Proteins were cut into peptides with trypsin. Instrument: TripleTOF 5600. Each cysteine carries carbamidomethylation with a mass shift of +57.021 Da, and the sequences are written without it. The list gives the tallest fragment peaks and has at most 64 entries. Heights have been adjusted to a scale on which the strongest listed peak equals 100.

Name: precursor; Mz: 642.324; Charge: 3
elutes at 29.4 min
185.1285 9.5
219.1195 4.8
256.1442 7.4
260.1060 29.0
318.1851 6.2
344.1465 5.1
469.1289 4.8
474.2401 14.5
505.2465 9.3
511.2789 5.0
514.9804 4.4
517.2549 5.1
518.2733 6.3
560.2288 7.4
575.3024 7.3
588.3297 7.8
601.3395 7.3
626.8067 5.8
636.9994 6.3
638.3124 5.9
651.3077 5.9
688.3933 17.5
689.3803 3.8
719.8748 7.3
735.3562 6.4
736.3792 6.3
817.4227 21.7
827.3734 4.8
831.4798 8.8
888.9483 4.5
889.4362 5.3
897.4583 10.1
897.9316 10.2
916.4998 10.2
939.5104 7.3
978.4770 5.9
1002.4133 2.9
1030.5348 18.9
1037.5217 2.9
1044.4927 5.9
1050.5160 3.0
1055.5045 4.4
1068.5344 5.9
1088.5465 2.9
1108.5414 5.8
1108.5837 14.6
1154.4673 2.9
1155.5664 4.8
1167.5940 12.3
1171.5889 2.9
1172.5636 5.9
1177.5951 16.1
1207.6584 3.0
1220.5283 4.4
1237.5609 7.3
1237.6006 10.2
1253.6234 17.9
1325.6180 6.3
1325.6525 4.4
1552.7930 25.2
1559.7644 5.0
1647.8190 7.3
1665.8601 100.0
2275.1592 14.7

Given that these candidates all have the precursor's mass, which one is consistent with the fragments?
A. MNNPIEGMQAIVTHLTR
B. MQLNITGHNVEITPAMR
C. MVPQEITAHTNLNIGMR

B, namely MQLNITGHNVEITPAMR. Per candidate, the matched b and y ions number 1 for A, 16 for B and 5 for C.

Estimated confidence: 99%
Interpreted peaks:
| m/z | ion |
|---|---|
| 474.2401 | y4 |
| 575.3024 | y5 |
| 688.3933 | y6 |
| 817.4227 | y7 |
| 916.4998 | y8 |
| 1030.5348 | y9 |
| 1167.5940 | y10 |
| 1325.6525 | y12 |
| 719.8748 | y13²⁺ |
| 1552.7930 | y14 |
| 518.2733 | y14³⁺ |
| 1665.8601 | y15 |
| 897.4583 | y16²⁺ |
| 260.1060 | b2 |
| 505.2465 | b9²⁺ |
| 1108.5414 | b10 |
| 1237.6006 | b11 |
| 1647.8190 | y15-H2O |
| 888.9483 | y16-NH3²⁺ |
| 889.4362 | y16-NH3²⁺ 13C |